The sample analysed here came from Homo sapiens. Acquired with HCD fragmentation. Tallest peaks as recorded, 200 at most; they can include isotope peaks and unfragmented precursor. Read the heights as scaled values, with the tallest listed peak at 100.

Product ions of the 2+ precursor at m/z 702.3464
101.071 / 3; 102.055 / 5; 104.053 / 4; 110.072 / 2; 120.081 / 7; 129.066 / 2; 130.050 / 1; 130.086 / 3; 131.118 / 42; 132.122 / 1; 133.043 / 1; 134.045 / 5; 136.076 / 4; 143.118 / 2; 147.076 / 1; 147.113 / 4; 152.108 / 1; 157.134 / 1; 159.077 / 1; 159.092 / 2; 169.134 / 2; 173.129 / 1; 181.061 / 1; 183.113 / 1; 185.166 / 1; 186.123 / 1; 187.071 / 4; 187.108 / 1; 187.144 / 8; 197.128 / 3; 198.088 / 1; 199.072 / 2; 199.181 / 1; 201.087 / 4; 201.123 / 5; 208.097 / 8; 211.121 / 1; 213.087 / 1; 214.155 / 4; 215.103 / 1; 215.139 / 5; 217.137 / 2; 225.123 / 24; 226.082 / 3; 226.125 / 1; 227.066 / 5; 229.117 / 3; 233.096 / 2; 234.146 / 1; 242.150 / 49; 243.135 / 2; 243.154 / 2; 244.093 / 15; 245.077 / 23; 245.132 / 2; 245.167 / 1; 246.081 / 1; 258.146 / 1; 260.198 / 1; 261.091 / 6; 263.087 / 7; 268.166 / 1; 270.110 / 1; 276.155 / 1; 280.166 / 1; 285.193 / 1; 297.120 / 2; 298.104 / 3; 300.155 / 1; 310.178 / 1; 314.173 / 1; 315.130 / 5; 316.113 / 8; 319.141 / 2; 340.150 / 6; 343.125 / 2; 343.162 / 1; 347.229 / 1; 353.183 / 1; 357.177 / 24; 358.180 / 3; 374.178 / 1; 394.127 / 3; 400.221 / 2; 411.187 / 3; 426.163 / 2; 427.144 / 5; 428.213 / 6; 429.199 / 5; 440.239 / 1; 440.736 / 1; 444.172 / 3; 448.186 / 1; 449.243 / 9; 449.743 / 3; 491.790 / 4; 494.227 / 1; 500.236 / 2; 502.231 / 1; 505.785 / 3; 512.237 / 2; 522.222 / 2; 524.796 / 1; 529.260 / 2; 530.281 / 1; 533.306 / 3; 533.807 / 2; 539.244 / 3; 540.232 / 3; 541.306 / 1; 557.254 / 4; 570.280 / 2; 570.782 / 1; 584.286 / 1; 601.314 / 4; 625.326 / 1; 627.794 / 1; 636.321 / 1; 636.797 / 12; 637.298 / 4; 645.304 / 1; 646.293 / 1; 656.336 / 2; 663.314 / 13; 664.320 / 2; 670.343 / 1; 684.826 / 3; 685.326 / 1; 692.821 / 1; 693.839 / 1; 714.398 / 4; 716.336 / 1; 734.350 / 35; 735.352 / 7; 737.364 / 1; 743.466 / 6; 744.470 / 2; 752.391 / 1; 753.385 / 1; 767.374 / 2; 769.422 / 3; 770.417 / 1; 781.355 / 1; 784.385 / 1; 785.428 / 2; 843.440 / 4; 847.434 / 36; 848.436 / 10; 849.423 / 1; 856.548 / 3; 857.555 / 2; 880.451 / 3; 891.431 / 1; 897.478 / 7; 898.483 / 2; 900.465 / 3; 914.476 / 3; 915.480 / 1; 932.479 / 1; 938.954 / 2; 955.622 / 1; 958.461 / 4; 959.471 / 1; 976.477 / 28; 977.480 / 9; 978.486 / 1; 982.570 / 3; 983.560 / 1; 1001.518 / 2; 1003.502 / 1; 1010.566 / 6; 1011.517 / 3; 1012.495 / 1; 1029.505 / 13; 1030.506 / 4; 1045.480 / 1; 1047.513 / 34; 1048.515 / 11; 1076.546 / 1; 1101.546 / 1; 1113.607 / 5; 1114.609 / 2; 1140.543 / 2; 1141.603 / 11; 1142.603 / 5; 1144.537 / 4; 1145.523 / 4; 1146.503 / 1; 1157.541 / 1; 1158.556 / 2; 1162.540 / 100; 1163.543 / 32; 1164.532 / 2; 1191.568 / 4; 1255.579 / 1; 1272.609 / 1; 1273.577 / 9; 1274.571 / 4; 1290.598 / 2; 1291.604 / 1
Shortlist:
- LQDAEIARLMED (99%)
Molecular formula: C58H98N16O22S
Calculated mass: 1402.6762 Da
Precursor error: +1.4 ppm
Matched intensity: 74%
Ions assigned:
- 134.045: y1
- 263.087: y2
- 394.127: y3
- 663.314: y5
- 734.350: y6
- 847.434: y7
- 976.477: y8
- 1047.513: y9
- 1162.540: y10
- 1290.598: y11
- 242.150: b2
- 357.177: b3
- 428.213: b4
- 557.254: b5
- 670.343: b6
- 897.478: b8
- 449.243: b8++
- 1010.566: b9
- 505.785: b9++
- 1141.603: b10
- 245.077: y2-H2O
- 645.304: y5-H2O
- 716.336: y6-H2O
- 958.461: y8-H2O
- 1029.505: y9-H2O
- 1144.537: y10-H2O
- 1145.523: y10-NH3
- 1273.577: y11-NH3
- 636.797: y11-H2O++
- 225.123: b2-NH3
- 340.150: b3-NH3
- 411.187: b4-NH3
- 539.244: b5-H2O
- 540.232: b5-NH3
- 880.451: b8-NH3
- 440.239: b8-H2O++
- 214.155: a2
- 400.221: a4
- 529.260: a5
- 982.570: a9
- 1113.607: a10
- 159.077: int DA-CO
- 187.071: int DA
- 201.087: int AE
- 215.139: int EI-CO
- 217.137: int LM-CO
- 233.096: int ME-CO
- 243.135: int EI
- 244.093: int QD
- 245.132: int LM
- 261.091: int ME
- 298.104: int DAE-H2O
- 314.173: int AEI
- 315.130: int QDA
- 316.113: int DAE
- 429.199: int DAEI
- 444.172: int QDAE
- 101.071: immonium Q
- 102.055: immonium E
- 104.053: immonium M
- 226.125: b2-NH3 13C
- 243.154: b2 13C
- 246.081: y2-H2O 13C
- 358.180: b3 13C
- 440.736: b8-H2O++ 13C
- 449.743: b8++ 13C
- 637.298: y11-H2O++ 13C
- 664.320: y5 13C
- 735.352: y6 13C
- 848.436: y7 13C
- 898.483: b8 13C
- 959.471: y8-H2O 13C
- 977.480: y8 13C
- 978.486: y8 13C2
- 1030.506: y9-H2O 13C
- 1048.515: y9 13C
- 1114.609: a10 13C
- 1142.603: b10 13C
- 1163.543: y10 13C
- 1274.571: y11-NH3 13C
- 1291.604: y11 13C